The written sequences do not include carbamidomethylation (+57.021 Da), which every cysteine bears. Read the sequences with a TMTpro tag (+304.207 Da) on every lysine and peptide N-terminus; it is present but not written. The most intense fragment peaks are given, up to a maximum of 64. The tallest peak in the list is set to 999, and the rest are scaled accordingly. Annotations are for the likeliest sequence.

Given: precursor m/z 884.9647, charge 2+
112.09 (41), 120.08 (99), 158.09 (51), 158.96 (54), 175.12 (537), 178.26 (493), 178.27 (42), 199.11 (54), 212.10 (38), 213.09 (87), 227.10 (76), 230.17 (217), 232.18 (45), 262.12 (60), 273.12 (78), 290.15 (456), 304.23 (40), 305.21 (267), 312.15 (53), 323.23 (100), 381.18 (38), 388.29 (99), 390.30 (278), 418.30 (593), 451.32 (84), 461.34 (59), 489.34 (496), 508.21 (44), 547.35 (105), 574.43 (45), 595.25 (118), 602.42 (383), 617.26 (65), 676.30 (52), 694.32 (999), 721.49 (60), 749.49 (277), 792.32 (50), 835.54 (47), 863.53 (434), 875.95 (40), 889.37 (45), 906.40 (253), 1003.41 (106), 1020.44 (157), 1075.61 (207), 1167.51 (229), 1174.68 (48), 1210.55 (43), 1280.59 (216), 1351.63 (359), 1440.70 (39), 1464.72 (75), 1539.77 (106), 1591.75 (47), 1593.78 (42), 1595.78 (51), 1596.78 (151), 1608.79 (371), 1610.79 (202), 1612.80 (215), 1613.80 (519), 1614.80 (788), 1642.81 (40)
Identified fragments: y1 +R 175.12; y2 +D 290.15; y3 +W(diox) 508.21; y4 +S 595.25; y5 +V 694.32; y7 +PD 906.40; y8 +N 1020.44; y9 +F 1167.51; y10 +L 1280.59; y11 +A 1351.63; b1 +L 418.30; b2 +A 489.34; b3 +L 602.42; b4 +F 749.49; b5 +N 863.53; b7 +PD 1075.61; b8 +V 1174.68; y1-NH3 158.09; y2-NH3 273.12; y6-NH3 792.32; y7-NH3 889.37; y8-NH3 1003.41; a1 390.30; a2 461.34; a3 574.43; a4 721.49; a5 835.54; parent-H2O++ 875.95; int. NP 212.10; int. PD 213.09; int. FN 262.12; int. PDV 312.15; int. PDVSW(diox) 617.26; immonium R-NH3 112.09; immonium F 120.08; tag ion 305.21
Assignment: LALFNPDVSW(diox)DR
How sure: good
Lower-ranked matches: nothing close
PTMs: dioxidation on W10; Chemical formula: C74[13C]7H122N18[15N]2O24; Share of listed intensity explained: 64%; Bonds covered: 10 of 11; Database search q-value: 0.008; Organism: Mus musculus; Residues the ladder does not order: P6-D7

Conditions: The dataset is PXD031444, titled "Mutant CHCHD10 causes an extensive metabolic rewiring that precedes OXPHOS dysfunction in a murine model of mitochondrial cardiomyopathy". Origin (species): Mus musculus. Sample conditions: material: heart. The proteins had been digested by trypsin. MS2 spectra: HCD, acquired on Orbitrap Fusion Lumos.